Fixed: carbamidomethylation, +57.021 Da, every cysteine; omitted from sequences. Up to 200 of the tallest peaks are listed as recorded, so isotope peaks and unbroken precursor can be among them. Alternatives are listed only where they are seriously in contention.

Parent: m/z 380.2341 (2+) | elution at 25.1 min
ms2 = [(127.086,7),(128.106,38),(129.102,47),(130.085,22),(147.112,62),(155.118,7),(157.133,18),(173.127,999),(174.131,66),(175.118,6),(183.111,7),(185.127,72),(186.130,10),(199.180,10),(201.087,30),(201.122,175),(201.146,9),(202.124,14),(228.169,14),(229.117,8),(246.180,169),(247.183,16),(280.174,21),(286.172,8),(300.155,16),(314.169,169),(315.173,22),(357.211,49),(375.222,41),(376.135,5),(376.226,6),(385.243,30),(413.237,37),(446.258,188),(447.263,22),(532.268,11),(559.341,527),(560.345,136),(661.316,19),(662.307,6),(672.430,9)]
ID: SLLADIK, 30%; or SLLADLK, 30%; or SIIADLK, 30%
I/L variants: identical fragment masses.
What each peak is for the first candidate: 173.127 a2; 559.341 y5; 446.258 y4; 201.122 b2; 560.345 y5 iso1; 185.127 int. LA; 174.131 a2 iso1; 147.112 y1; 357.211 y3-H2O; 129.102 y1-H2O; 375.222 y3; 413.237 int. LLAD; 385.243 b4; 130.085 y1-NH3; 447.263 y4 iso1; 280.174 y5++; 157.133 int. LA-CO; 300.155 int. LAD; 202.124 b2 iso1; 186.130 int. LA iso1; 672.430 y6; 229.117 int. DI; 183.111 b2-H2O; 376.226 y3 iso1

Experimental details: Sample organism: Caenorhabditis elegans. Experimental condition: material: embryos; treatment: heat stress (26 °C); extract: GFP-Trap immunoprecipitation. Proteins were digested with trypsin. Spectra were acquired by HCD fragmentation; the instrument was Orbitrap Exploris 480.